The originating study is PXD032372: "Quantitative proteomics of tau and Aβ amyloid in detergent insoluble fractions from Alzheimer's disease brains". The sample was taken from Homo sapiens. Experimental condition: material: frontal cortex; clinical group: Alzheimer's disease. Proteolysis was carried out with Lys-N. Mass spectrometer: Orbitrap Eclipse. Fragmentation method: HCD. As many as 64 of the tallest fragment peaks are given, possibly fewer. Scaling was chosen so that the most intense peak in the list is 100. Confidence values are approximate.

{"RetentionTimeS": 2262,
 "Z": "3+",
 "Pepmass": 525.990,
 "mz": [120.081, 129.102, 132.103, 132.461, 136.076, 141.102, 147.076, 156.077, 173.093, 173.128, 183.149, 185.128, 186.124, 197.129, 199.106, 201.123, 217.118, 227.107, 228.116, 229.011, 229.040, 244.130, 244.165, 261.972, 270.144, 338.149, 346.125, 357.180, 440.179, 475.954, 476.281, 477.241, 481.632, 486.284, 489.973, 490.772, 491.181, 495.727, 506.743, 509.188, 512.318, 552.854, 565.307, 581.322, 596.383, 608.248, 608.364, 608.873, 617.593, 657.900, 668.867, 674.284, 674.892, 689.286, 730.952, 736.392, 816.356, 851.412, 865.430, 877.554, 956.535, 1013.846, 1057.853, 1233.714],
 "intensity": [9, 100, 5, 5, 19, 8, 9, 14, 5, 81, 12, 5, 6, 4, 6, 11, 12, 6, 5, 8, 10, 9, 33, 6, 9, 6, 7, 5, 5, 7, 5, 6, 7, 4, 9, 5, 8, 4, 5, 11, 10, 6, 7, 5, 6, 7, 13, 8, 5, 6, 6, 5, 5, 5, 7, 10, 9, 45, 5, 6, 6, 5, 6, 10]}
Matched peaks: 217.118: y2 +TP | 674.892: y13^2 | 596.383: b11^2 | 730.952: b14^2 +PAT | 199.106: y2-H2O | 270.144: y3-H2O | 141.102: b3-H2O^2
First choice: KVAIIRTPPKSPATP
Estimated confidence: probable
Modified residues: none
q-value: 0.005
Protein match: Microtubule-associated protein 2 (MAP2, P11137)
Taxon: Homo sapiens
Stretches of unproven order: K1-V2, A3-S11, P12-A13